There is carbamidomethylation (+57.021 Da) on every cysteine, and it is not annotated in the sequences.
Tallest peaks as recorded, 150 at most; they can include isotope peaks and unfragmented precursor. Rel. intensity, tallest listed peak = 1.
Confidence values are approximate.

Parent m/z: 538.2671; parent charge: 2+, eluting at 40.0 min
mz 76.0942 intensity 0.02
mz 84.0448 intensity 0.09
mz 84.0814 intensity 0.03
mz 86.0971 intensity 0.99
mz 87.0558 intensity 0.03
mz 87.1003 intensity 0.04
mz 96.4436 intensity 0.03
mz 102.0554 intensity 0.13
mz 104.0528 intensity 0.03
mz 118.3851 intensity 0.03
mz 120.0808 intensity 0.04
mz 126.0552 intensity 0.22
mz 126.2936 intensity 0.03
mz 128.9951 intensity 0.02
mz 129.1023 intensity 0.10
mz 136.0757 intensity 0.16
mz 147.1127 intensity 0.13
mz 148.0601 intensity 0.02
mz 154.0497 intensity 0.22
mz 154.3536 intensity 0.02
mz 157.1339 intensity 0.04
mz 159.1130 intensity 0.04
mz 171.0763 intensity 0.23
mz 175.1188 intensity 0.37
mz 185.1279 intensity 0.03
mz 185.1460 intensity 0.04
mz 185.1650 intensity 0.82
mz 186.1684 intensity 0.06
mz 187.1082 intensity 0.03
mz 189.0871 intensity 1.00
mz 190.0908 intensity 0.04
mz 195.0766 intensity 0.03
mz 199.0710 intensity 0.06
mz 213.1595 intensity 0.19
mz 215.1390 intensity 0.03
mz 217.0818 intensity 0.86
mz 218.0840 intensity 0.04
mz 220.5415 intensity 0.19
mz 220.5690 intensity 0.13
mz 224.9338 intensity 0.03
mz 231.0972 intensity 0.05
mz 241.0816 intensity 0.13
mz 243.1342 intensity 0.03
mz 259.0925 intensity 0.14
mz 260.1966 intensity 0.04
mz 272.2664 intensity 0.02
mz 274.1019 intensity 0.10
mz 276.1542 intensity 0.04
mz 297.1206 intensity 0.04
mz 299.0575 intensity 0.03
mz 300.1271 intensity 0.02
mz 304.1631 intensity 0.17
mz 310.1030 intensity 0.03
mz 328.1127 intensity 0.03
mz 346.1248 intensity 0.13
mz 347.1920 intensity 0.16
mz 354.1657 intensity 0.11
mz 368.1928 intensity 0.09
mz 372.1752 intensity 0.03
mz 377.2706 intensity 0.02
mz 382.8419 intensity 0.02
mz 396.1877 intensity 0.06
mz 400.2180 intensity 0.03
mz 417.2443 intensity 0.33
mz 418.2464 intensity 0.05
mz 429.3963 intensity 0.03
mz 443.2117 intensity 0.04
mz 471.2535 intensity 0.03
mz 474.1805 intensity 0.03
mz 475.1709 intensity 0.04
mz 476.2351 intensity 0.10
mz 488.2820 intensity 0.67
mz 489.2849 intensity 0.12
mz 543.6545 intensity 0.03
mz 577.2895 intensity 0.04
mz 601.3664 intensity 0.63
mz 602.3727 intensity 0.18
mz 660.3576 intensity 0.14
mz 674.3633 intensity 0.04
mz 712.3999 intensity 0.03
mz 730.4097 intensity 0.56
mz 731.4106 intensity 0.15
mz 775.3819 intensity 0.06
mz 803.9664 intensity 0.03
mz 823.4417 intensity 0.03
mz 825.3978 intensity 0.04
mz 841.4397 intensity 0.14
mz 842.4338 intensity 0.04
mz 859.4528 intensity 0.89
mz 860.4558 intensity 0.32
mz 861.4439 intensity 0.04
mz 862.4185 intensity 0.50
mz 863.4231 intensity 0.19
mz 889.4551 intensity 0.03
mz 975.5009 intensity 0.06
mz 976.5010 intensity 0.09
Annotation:
a2 189.0871
imm(L/I) 86.0971
y7 859.4528
b2 217.0818
y4 488.2820
y5 601.3664
y6 730.4097
y1 175.1188
y3 417.2443
y7 isotope 860.4558
y5 isotope 602.3727
y2 304.1631
y6 isotope 731.4106
int EE 259.0925
y7-H2O 841.4397
imm(E) 102.0554
b3 346.1248
int EE-H2O 241.0816
y4 isotope 489.2849
int EEL-H2O 354.1657
imm(E-H2O) 84.0448
b2-H2O 199.0710
int EE-CO 231.0972
y3 isotope 418.2464
b4 475.1709
a2 isotope 190.0908
b2 isotope 218.0840
int LA-CO 157.1339
int EELA 443.2117
imm(L/I) isotope 87.1003
y6-H2O 712.3999
b3-H2O 328.1127
y3-NH3 400.2180
int LA 185.1279
y4-NH3 471.2535
int EEL 372.1752
int EL-CO 215.1390
int EL 243.1342
Sequences that fit:
* SEEELALER (near certain, 99%)
Calculated monoisotopic mass: 1074.5193 Da | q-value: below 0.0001 | Residues whose order the peaks leave open: S1-E2
Further peaks fit a co-eluting peptide: VLSDAIEAEK, charge 2, m/z 537.79; its peaks: y1 147.1127, b2 213.1595, y2 276.1542, y3 347.1920, y4 476.2351, y6 660.3576, y7 775.3819, y8 862.4185, y9 975.5009

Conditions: Source species: Drosophila melanogaster. The sample: material: flight muscle. Protein cleavage by trypsin. Instrument = Q Exactive HF; fragmentation = HCD.